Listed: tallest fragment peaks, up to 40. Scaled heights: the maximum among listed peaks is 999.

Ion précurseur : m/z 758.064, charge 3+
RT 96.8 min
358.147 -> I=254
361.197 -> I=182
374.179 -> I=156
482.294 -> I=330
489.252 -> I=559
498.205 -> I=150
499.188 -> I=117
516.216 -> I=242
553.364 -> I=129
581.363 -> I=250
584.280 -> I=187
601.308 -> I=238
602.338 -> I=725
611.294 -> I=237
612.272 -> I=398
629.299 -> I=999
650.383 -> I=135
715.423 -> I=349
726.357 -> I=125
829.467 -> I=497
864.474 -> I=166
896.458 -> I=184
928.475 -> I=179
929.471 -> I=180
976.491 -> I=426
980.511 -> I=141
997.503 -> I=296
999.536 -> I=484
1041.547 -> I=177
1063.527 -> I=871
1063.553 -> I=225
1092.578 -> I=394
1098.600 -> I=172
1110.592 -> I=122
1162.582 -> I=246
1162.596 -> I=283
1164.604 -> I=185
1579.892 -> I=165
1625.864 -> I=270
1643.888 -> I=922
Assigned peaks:
361.197	y2 +WR
489.252	y3 +Q
602.338	y4 +I
715.423	y5 +L
829.467	y6 +N
976.491	y7 +M[+15.9949]
1063.527	y8 +S
1162.596	y9 +V
1643.888	y14
516.216	b5
629.299	b6 +I
726.357	b7 +P
896.458	b9 +IG
997.503	b10 +T
1110.592	b11 +L
999.536	y8-CH4SO
1098.600	y9-CH4SO
1579.892	y14-CH4SO
1625.864	y14-H2O
498.205	b5-H2O
499.188	b5-NH3
611.294	b6-H2O
612.272	b6-NH3
1092.578	b11-H2O
601.308	a6
358.147	int GWN
482.294	int PIGTL
581.363	int PIGTLV
Suggested sequence: SAGWNIPIGTLVSM[+15.9949]NLIQWR
Match confidence: very strong, 99%
PTMs: oxidation on M14
Molecular formula: C103H162N28O28S
Theoretical neutral mass: 2271.1834 Da
Matched intensity: 83%
Cleavages seen: 13 of 19
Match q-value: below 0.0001
Neutral mass: 2271.170 Da

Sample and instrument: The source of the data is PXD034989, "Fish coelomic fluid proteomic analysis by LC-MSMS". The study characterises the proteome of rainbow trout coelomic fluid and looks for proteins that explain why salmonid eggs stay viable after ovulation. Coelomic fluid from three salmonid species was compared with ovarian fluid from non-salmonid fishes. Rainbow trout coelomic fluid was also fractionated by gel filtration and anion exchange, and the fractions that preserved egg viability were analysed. Proteins were proteolysed with trypsin. MS instrument: timsTOF Pro.